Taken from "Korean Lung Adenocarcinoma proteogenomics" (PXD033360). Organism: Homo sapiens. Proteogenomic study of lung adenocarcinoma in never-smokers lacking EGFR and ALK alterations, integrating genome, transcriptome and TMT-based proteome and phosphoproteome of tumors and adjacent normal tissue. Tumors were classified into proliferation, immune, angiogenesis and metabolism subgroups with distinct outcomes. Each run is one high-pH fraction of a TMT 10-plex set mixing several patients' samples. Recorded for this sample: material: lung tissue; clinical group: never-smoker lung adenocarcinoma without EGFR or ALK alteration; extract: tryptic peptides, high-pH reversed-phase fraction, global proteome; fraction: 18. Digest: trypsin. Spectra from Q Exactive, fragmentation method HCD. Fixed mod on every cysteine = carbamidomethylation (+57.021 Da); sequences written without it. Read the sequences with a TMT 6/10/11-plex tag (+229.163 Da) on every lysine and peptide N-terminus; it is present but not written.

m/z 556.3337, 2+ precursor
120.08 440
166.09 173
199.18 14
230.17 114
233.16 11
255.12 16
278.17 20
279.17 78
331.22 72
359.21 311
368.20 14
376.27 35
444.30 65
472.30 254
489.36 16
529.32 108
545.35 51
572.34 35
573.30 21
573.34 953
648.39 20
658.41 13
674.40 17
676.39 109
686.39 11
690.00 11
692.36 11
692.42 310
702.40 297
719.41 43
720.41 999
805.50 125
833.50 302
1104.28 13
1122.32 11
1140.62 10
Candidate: ELTFLLF [0.99]
Modified residues: only the fixed ones; Monoisotopic mass: 1110.6528 Da; Mass error: +0.1 ppm; Intensity explained: 89%; Bond coverage: 6 of 6; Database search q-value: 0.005; Protein match: IgG receptor FcRn large subunit p51 (FCGRT, P55899); Precursor neutral mass: 1110.653 Da; Termini: one end was not made by the enzyme; Residues the ladder does not order: none
What each peak is: [(166.09, "y1"), (279.17, "y2"), (359.21, "b1"), (472.30, "b2"), (573.34, "b3"), (720.41, "b4"), (833.50, "b5"), (702.40, "b4-H2O"), (331.22, "a1"), (444.30, "a2"), (545.35, "a3"), (692.42, "a4"), (805.50, "a5"), (120.08, "imm(F)"), (230.17, "whole tag")]